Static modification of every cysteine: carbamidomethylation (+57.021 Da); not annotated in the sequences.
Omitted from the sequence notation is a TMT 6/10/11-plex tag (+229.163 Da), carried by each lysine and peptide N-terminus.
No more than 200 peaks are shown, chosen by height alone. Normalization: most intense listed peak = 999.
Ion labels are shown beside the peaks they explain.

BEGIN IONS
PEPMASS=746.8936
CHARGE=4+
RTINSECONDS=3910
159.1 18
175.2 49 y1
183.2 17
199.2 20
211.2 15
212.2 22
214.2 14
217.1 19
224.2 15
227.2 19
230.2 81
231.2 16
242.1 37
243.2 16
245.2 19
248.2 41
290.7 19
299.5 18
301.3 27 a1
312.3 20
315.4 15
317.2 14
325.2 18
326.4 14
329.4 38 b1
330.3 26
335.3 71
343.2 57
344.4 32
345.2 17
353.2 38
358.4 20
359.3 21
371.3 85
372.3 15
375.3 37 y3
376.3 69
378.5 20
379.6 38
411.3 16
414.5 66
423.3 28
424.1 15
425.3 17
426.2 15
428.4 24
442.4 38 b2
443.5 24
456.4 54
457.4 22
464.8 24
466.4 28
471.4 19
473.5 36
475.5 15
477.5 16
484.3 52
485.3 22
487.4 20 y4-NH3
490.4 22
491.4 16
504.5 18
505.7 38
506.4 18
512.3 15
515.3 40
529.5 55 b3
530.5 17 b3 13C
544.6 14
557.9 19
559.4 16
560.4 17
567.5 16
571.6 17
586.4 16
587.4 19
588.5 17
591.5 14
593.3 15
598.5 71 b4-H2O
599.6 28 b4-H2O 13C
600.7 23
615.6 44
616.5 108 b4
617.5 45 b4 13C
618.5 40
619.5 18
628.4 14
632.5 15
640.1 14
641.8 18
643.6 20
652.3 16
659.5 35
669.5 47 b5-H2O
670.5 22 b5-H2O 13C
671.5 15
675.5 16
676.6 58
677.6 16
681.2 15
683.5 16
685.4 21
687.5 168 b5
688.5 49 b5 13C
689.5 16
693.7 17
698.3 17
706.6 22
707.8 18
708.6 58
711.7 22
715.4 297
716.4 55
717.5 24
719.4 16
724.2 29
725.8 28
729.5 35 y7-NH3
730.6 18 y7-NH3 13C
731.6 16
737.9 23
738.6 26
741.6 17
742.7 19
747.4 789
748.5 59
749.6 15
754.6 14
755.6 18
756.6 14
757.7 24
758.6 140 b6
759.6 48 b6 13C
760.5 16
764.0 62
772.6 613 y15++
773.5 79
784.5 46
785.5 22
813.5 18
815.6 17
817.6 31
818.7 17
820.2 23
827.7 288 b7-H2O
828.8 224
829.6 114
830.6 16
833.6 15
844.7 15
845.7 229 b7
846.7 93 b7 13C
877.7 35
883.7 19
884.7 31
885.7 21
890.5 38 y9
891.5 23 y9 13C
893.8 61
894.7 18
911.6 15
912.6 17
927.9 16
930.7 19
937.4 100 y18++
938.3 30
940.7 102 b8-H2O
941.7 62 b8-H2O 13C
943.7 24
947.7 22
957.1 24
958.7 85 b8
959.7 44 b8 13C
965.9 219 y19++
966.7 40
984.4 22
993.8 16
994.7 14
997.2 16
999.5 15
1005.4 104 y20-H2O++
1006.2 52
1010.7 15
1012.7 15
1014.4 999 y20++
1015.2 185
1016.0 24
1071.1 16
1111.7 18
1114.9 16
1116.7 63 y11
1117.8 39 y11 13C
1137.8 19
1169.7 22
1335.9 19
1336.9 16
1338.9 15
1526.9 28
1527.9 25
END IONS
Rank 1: VLSSAASLPGSELPSSRPEGSQGGELSR (prob. 99%)
Mods: only the fixed ones
Elemental formula: C122[13C]4H211N36[15N]O46
Intensity explained: 43%
Protein: Protein transport protein Sec16A (SEC16A, O15027)
Precursor neutral mass: 2983.545 Da

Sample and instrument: The sample analysed here came from Homo sapiens. The protease here was trypsin. Tandem mass spectra were obtained on Orbitrap Fusion by means of HCD fragmentation. Low-resolution MS/MS; allow 0.5 m/z on fragment masses.